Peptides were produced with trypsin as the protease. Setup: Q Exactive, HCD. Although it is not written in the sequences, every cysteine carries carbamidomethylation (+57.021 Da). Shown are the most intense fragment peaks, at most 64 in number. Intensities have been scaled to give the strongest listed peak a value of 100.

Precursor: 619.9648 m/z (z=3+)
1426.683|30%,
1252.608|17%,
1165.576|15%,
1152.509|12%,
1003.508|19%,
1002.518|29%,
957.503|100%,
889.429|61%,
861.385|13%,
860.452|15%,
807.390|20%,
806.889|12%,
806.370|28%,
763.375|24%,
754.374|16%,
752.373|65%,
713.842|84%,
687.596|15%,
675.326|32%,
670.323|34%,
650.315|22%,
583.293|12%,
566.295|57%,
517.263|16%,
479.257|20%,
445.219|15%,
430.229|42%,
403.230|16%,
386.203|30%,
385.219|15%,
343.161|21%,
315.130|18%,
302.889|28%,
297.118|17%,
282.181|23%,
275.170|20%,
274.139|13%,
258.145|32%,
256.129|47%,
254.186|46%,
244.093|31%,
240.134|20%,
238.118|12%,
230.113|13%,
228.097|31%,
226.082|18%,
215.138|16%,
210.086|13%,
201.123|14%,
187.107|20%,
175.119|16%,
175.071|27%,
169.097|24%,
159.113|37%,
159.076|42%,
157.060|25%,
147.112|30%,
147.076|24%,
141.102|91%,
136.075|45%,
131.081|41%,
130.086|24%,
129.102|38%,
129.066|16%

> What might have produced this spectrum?
ASSSVSSSYLHWYQQK
ID confidence: high, 99%

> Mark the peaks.
129.102 y1-H2O+; 130.086 y1-NH3+; 131.081 a2+; 136.075 immonium Y; 147.076 SS-CO internal; 147.112 y1+; 157.060 SS-H2O internal; 159.076 b2+; 159.113 SV-CO internal; 169.097 SV-H2O internal; 175.071 SS internal; 187.107 SV internal; 228.097 b3-H2O+; 256.129 SSV-H2O internal; 258.145 y2-NH3+; 274.139 SSV internal; 275.170 y2+; 315.130 b4-H2O+; 385.219 y3-H2O+; 386.203 y3-NH3+; 403.230 y3+; 445.219 y6++; 566.295 y4+; 583.293 y8++; 670.323 y10++; 713.842 y11++; 752.373 y5+; 754.374 y12-H2O++; 763.375 y12++; 806.889 y13++; 807.390 y13++ isotope; 889.429 y6+; 1002.518 y7+; 1165.576 y8+; 1252.608 y9+; 1426.683 y11+

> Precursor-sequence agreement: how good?
The m/z calculates to 619.9637, so the error is +1.7 ppm.